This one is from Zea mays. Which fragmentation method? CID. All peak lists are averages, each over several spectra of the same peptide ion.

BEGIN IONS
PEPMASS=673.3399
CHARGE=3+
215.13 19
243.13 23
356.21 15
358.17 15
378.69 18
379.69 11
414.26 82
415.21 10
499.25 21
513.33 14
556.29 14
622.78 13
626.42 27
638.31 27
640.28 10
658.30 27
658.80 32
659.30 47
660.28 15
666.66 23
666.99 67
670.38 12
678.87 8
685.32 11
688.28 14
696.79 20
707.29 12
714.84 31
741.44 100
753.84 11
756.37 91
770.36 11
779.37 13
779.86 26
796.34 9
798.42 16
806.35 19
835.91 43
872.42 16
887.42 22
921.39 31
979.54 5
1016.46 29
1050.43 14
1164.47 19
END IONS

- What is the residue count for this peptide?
  Peptide length = 17 residues.

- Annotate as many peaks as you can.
  414.26: y4 | 513.33: y5 +V | 626.42: y6 +L | 741.44: y7 +D | 499.25: b4 | 659.30: b5 +C[Carbamidomethyl] | 806.35: b6 +F | 921.39: b7 +D | 1050.43: b8 +E | 1164.47: b9 +N | 696.79: b11++ +LD | 688.28: b11-NH3++

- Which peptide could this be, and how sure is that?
  #1 VHVYC[Carbamidomethyl]FDENLDLVPIGK [0.99]

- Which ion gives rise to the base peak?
  m/z 741.44 is identified as y7, representing the last 7 residues (DLVPIGK), charge 1+.